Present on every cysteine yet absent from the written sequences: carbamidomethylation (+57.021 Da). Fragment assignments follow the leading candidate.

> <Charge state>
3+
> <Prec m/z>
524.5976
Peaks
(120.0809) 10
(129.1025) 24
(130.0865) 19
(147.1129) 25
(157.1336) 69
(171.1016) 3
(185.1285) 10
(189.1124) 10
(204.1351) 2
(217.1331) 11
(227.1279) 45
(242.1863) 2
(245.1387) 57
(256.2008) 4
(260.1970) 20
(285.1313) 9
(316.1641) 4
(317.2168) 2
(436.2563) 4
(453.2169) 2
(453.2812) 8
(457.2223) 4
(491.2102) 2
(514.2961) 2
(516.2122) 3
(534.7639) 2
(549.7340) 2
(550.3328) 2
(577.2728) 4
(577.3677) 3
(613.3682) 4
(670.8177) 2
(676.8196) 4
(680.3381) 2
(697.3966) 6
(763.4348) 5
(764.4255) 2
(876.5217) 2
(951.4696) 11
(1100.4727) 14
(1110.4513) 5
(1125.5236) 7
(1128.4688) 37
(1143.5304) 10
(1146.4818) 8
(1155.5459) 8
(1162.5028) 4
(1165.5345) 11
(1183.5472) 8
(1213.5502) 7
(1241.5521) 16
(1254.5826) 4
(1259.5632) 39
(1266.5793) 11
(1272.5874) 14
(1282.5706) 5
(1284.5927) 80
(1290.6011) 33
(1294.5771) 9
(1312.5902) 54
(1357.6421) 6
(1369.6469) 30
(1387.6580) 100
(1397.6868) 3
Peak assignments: nothing assigned
Best match: unknown

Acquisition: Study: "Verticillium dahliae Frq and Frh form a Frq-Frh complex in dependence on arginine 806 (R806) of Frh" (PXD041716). The biological material was derived from Verticillium dahliae JR2. Experimental condition: strain: JR2; material: mycelium; medium: simulated xylem medium; time: 2 days; extract: GFP pull-down eluate. The peptides come from proteins digested with trypsin. What were the spectra measured on? Q Exactive HF. These are deconvoluted peaks, so an ion of higher charge, the precursor included, can appear at its 1+ m/z.